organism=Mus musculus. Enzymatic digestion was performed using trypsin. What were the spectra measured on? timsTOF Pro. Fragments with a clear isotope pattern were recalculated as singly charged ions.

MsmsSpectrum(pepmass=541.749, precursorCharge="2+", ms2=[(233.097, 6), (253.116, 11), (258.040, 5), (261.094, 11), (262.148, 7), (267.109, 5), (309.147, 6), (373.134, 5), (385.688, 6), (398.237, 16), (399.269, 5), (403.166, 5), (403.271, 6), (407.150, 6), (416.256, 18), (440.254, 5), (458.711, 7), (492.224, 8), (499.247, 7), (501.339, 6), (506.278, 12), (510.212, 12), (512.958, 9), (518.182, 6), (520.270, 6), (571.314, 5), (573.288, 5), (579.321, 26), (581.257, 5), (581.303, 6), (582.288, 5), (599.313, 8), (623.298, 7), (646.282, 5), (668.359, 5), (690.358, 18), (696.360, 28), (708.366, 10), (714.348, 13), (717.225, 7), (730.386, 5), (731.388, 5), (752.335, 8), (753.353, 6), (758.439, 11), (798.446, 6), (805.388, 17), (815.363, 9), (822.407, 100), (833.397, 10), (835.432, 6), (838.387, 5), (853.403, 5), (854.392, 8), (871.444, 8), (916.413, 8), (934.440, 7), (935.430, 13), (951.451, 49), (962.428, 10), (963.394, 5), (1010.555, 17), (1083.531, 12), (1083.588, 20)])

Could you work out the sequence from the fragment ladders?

Precursor neutral mass is 1081.483 Da (m/z 541.749, charge state 2+).

y series, read from the C-terminus, beginning at water plus a proton (19.018):
y? 416.256: +397.238 = an unassigned stretch
y? 579.321: +163.065 = Y
y? 708.366: +129.045 = E
y? 822.407: +114.041 = N
y? 951.451: +129.044 = E
The last y ion falls 131.04 short of MH+, which corresponds to M

Together the steps give MENEY[397.238], with each open stretch written as its mass.

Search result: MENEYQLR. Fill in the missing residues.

- QLR: calculated 397.244, observed 397.238
The peptide's calculated mass is 1081.486 Da.

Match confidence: 99%
Fragment matches:
ion	m/z
a(2)	233.097
b(2)	261.094
internal ENE	373.134
y(3)	416.256
y(4)	579.321
y(5)-H2O	690.358
y(5)	708.366
y(6)-NH3	805.388
y(6)	822.407
y(7)	951.451